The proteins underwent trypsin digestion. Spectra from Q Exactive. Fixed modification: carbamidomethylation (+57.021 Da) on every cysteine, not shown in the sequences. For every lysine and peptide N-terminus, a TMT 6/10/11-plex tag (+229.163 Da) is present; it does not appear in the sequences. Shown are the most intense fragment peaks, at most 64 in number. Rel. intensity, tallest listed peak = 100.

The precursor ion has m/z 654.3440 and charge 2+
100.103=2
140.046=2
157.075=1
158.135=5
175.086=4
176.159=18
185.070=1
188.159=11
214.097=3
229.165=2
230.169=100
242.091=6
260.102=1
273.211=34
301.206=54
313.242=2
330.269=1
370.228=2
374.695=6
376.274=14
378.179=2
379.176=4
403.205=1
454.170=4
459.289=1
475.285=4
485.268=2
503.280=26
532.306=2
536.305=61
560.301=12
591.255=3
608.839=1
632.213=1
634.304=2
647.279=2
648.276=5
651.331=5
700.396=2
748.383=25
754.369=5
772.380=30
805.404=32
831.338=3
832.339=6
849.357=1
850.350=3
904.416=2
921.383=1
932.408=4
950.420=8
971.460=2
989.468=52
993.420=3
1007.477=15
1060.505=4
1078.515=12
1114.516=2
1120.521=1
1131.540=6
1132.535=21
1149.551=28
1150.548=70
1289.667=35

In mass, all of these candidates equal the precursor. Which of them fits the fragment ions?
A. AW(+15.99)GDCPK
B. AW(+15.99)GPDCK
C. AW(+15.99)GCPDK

Choose B, AW(+15.99)GPDCK. The counts of b and y ions that match are 10 for A, 13 for B and 10 for C.

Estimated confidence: good
Labelled peaks:
| m/z | ion |
|---|---|
| 376.27 | y1 +K |
| 536.31 | y2 +C |
| 651.33 | y3 +D |
| 748.38 | y4 +P |
| 374.70 | y4^2 |
| 805.40 | y5 +G |
| 403.21 | y5^2 |
| 1007.48 | y6 +W(+15.99) |
| 301.21 | b1 +A |
| 503.28 | b2 +W(+15.99) |
| 560.30 | b3 +G |
| 772.38 | b5 +PD |
| 932.41 | b6 +C |
| 634.30 | y3-17 |
| 989.47 | y6-18 |
| 485.27 | b2-18 |
| 754.37 | b5-18 |
| 273.21 | a1 |
| 475.29 | a2 |
| 532.31 | a3 |
| 904.42 | a6 |
| 260.10 | int(W(+15.99)G) |
| 230.17 | whole tag |